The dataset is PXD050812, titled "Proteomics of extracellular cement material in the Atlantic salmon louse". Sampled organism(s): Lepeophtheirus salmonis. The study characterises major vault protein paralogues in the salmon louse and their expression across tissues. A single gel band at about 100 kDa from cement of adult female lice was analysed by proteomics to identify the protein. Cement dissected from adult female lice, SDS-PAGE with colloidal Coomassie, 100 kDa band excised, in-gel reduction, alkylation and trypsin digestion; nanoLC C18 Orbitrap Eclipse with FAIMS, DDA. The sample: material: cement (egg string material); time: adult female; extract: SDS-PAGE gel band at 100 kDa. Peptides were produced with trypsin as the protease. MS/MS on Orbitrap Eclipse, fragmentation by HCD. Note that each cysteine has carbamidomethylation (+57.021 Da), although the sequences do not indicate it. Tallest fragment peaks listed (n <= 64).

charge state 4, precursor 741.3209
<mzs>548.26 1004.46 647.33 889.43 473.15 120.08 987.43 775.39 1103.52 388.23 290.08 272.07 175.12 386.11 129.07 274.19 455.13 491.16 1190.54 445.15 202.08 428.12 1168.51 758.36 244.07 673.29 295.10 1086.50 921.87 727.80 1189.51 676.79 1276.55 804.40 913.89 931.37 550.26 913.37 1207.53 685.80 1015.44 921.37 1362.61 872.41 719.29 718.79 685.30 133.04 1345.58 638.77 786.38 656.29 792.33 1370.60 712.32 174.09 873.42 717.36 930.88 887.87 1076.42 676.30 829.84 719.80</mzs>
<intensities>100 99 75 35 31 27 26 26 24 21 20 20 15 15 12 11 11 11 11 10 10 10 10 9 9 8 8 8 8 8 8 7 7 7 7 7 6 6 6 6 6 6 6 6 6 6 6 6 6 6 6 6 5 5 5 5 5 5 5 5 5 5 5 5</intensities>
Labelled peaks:
- y1, 175.12
- y2, 274.19
- y3, 388.23
- y4, 548.26
- y5, 647.33
- y6, 775.39
- y7, 889.43
- y8, 1004.46
- y9, 1103.52
- b2, 290.08
- b4, 491.16
- b12, 1207.53
- b14^2, 727.80
- b16^2, 829.84
- y6-NH3, 758.36
- y7-NH3, 872.41
- y8-NH3, 987.43
- y9-NH3, 1086.50
- b2-H2O, 272.07
- b3-H2O, 386.11
- b4-H2O, 473.15
- b11-H2O, 1076.42
- b12-H2O, 1189.51
- b13-H2O, 1276.55
- b13-H2O^2, 638.77
- b14-H2O^2, 718.79
- b15-H2O^2, 792.33
- b18-H2O^2, 921.37
- b18-NH3^2, 921.87
- int NS-CO, 174.09
- int NS, 202.08
- imm(F), 120.08
- imm(C(cam)), 133.04
- b14-H2O^2 13C, 719.29
Best candidate: ECNSPSPAHGGLSCFGNSVDNQVCNVR 99%
Modifications: only the fixed ones
Molecular formula: C118H184N40O44S3
Calculated mass: 2961.2552 Da
Mass error: -0.2 ppm
Cleavages seen: 14 of 26
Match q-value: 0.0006